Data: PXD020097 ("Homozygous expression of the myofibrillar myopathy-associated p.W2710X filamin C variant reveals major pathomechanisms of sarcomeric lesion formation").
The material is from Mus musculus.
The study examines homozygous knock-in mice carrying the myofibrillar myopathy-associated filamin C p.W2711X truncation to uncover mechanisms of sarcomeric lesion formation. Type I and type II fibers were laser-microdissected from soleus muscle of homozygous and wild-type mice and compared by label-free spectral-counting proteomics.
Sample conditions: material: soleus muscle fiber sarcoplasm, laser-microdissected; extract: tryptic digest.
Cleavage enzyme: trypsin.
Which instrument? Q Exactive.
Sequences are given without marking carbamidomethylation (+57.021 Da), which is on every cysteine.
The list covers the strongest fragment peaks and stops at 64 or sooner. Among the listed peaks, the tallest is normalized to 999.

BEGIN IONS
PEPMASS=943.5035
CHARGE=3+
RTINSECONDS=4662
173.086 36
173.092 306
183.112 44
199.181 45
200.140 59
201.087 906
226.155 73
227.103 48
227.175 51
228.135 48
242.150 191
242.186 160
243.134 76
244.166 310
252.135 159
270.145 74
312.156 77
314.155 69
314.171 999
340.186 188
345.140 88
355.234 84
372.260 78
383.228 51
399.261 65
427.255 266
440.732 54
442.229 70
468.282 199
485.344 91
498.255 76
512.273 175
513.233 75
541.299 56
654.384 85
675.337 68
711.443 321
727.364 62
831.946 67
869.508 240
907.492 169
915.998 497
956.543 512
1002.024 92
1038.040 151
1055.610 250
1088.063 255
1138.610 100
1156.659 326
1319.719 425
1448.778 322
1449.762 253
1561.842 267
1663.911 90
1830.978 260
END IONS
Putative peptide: AELIQVTAGDPATLEYTVSGTPELKPK
Estimated confidence: 99%
Modifications: none | Chemical formula: C126H206N30O43 | Calculated mass: 2827.4855 Da | Intensity explained: 88% | Cleavages seen: 18 of 26 | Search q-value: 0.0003 | Species: Mus musculus | Neutral mass: 2827.489 Da | Order not shown by the fragments: A1-E2, Q5-V6, T7-A8, G9-D10, P11-A12, G20-T21, P22-E23, P26-K27
Marked peaks:
a2: 173.092
LI-CO internal: 199.181
QV-CO internal: 200.140
b2: 201.087
y2-H2O: 226.155
PE internal: 227.103
LI internal: 227.175
QV internal: 228.135
IQ internal: 242.150
LK internal: 242.186
EL internal: 243.134
y2: 244.166
PAT-H2O internal: 252.135
PAT internal: 270.145
b3: 314.171
PEL internal: 340.186
TAGD internal: 345.140
y3-NH3: 355.234
y3: 372.260
PATL internal: 383.228
a4: 399.261
b4: 427.255
PELK internal: 468.282
y4: 485.344
PATLE internal: 512.273
b6: 654.384
PATLEY internal: 675.337
y6: 711.443
y15²⁺: 831.946
y8: 869.508
y17-NH3²⁺: 907.492
y17²⁺: 915.998
y9: 956.543
y19²⁺: 1002.024
y10: 1055.610
y21²⁺: 1088.063
y11: 1156.659
y12: 1319.719
y13: 1448.778
y14: 1561.842
y17: 1830.978